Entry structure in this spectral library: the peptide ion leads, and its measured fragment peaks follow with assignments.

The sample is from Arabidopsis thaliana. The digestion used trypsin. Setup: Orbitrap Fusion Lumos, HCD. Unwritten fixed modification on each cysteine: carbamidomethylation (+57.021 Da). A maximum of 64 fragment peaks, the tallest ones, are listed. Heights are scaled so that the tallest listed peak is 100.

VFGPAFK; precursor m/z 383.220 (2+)
86.096 18
101.071 3
102.055 2
104.053 100
110.071 2
115.021 2
120.081 32 imm. F
129.102 23 y1-H2O
130.086 16 y1-NH3
136.076 2
147.113 38 y1
149.074 27
155.082 2
169.097 2
170.062 2
175.119 2
178.356 1
196.145 2
197.129 4
214.155 7
219.149 18 a2
224.140 3
226.053 2
226.119 5 internal GPA
228.171 4
232.112 2
233.165 10
242.150 10
243.080 10
246.181 31
247.144 5 b2
260.107 25
261.160 23
294.182 8 y2
308.695 5
328.167 2
338.152 2
344.197 2
345.193 4
359.217 1
360.229 2
365.702 4
371.208 6
372.193 10
373.190 11 internal FGPA
389.219 10
393.250 25
395.229 1
443.267 2
462.272 3 y4
470.276 3
472.255 2 b5
485.222 2
488.286 2
492.262 2
506.334 24
519.293 11 y5
520.290 3
616.382 7
617.368 26
634.391 16
652.366 6
666.361 7 y6
671.378 2
Assignment confidence: 98%

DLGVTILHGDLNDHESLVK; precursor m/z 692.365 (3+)
159.092 19
163.087 9
175.119 41
178.348 4
187.144 4
191.082 15
201.124 57 a2
215.139 3 y4-NH3 2+
229.119 15 b2
246.182 3 y2
251.151 4
258.146 4 a3
283.145 5
286.140 19 b3
290.146 30
350.151 4
353.219 5
354.145 21
371.230 3 internal LGVT
378.686 4
387.199 9
422.718 5
446.298 4 y4
497.219 4
515.758 9
540.225 6
597.290 11
599.279 5
661.815 3
670.316 8
670.823 100
682.334 18
683.328 12
683.815 51
712.399 6 y6
713.368 6
714.356 4
731.369 4
738.876 7 y13 2+
739.372 8 y13 2+ isotope
744.861 4
755.381 6
756.365 35
773.390 9
784.393 4
792.394 4
795.920 3
802.405 4
826.416 4
827.404 25
844.425 5
845.943 11 y15 2+
846.443 13 y15 2+ isotope
923.987 14 y17 2+
1013.481 15
1066.508 8
1094.506 15
1166.527 7
1176.543 5
1192.504 4
1209.531 26
1226.598 14 y11
1227.578 13
1363.655 8 y12
Assignment confidence: 99%

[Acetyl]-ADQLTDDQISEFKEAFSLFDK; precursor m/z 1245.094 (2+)
159.091 12
175.118 11
178.341 28
178.362 18
219.148 14
229.081 34 b2
233.164 10 internal LF-CO
244.092 82 internal DQ
246.108 33
261.159 15 internal LF
262.139 22 y2
312.156 10
315.167 16
350.149 13
357.139 100 b3
392.194 11
409.208 35 y3
433.189 10
451.197 16
470.224 63 b4
522.292 13 y4
553.261 10 b5-H2O
555.242 12
571.273 31 b5
573.252 19
587.250 9
609.323 30 y5
618.293 9
645.391 12
692.330 9
715.344 86 y12-H2O 2+
756.390 22 y6
827.425 22 y7
832.490 17
839.393 10
845.423 9
956.473 23 y8
976.516 11
1001.515 10
1010.486 13 y17 2+
1042.473 16 b9
1078.508 15
1079.514 16
1084.570 11 y9
1177.541 10
1224.654 14
1225.620 10
1226.605 14
1231.639 18 y10
1236.595 21
1264.631 10
1349.663 11
1360.670 11 y11
1435.721 32
1436.724 63
1447.707 46 y12
1519.757 10
1523.784 11
1549.813 18
1560.795 12 y13
1561.795 15 y13 isotope
1606.807 11
1848.895 14
1918.921 10 y16
Assignment confidence: 99%

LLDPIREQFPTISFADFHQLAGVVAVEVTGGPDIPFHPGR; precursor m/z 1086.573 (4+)
171.113 16 internal VA
175.119 17 y1
178.343 10
201.124 10 internal IS
211.144 11 internal PI
213.087 12 internal DP
229.119 11 internal LD
289.161 13
329.194 69 y3
355.691 16 y6 2+
412.232 13 y7 2+
461.212 10
466.254 15 y4
518.276 12 y9 2+
614.362 24
710.377 100 y6
784.468 14
823.460 38 y7
833.431 10
899.490 12
923.461 12
1005.890 86
1010.463 32
1018.543 10
1035.543 39 y9
1046.553 11
1050.542 11
1064.549 15 b18 2+
1065.558 24
1067.586 18
1073.565 11
1078.552 19
1081.242 17
1092.563 34 y10
1109.539 25
1112.616 26 b9
1114.592 10
1128.585 30 b19 2+
1149.587 67 y11
1173.599 10
1185.126 20 b20 2+
1185.624 33 b20 2+ isotope
1200.601 13
1213.632 12
1220.640 21 b21 2+
1249.154 64 b22 2+
1250.640 85 y12
1284.679 12
1298.686 71 b23 2+
1310.687 10
1323.642 10
1348.223 27 b24 2+
1348.722 49 b24 2+ isotope
1361.727 67
1362.730 80
1383.740 39 b25 2+
1423.776 11
1424.781 11
1433.775 24
1478.752 21 y14
1497.796 20 b27 2+
1547.822 12
1668.747 13
1843.968 13 b16
Assignment confidence: 99%